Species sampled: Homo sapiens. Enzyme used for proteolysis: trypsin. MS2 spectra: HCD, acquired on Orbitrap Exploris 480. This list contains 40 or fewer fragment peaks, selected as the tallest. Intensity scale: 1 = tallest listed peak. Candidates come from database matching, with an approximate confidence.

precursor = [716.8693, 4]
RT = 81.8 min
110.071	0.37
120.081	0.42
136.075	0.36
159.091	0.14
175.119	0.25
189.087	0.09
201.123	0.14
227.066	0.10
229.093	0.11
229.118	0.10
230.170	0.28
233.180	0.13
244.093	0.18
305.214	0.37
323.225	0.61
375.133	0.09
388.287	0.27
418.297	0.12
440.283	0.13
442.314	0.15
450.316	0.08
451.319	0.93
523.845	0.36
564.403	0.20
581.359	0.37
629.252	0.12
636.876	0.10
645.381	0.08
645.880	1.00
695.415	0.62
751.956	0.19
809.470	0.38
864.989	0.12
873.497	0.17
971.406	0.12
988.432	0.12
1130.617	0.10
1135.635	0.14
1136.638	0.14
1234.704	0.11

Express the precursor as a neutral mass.
2863.448 Da, which is the difference m/z − 1.00728 multiplied by 4.

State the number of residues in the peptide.
Number of residues: 19.

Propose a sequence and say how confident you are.
TSQNSELNNMQDLVEDYK[TMTpro]K[TMTpro] 99%

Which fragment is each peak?
immonium Y = 136.075 | b2 = 189.087 | DL-CO internal = 201.123 | NN internal = 229.093 | DL internal = 229.118 | QD internal = 244.093 | whole tag = 305.214 | MQD internal = 375.133 | y2++ = 442.314 | y1 = 451.319 | y3++ = 523.845 | y4++ = 581.359 | b6-H2O = 629.252 | y5-H2O++ = 636.876 | y5++ = 645.880 | y6++ = 695.415 | y7++ = 751.956 | y8++ = 809.470 | y9-NH3++ = 864.989 | y9++ = 873.497 | b9-NH3 = 971.406 | b9 = 988.432

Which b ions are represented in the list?
b2 and b9.